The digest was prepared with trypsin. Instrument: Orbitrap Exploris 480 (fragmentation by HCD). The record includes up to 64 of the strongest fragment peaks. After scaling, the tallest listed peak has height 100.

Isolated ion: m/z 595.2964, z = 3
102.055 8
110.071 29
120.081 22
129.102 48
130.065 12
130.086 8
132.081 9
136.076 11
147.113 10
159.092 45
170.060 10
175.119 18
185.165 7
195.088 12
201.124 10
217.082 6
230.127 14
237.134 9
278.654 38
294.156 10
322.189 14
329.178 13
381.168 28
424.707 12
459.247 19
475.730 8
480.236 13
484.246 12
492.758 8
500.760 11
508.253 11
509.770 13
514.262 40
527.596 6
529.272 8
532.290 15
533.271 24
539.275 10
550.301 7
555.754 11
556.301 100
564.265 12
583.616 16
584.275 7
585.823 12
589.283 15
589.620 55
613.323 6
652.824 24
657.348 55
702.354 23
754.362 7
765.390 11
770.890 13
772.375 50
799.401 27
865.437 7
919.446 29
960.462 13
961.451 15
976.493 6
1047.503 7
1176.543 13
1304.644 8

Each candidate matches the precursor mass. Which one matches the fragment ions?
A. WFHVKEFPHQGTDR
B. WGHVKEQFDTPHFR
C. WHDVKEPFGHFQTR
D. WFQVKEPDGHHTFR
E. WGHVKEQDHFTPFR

Pick B, WGHVKEQFDTPHFR.

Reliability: almost certain
Peak labels:
102.055: imm E
110.071: imm H
120.081: imm F
159.092: imm W
175.119: y1
195.088: internal-GH
217.082: internal-DT
230.127: y3^2
237.134: internal-HV
278.654: y4^2
294.156: internal-GHV
322.189: y2
329.178: y5^2
381.168: b3
424.707: b7-17^2
459.247: y3
480.236: b4
514.262: y12^3
533.271: y13^3
539.275: y4-17
555.754: b9-17^2
556.301: y4
564.265: b9^2
589.620: p-17^3
652.824: y10^2
657.348: y5
702.354: y11^2
754.362: y6-18
770.890: y12^2
772.375: y6
799.401: y13^2
865.437: b7
919.446: y7
1047.503: y8
1176.543: y9
1304.644: y10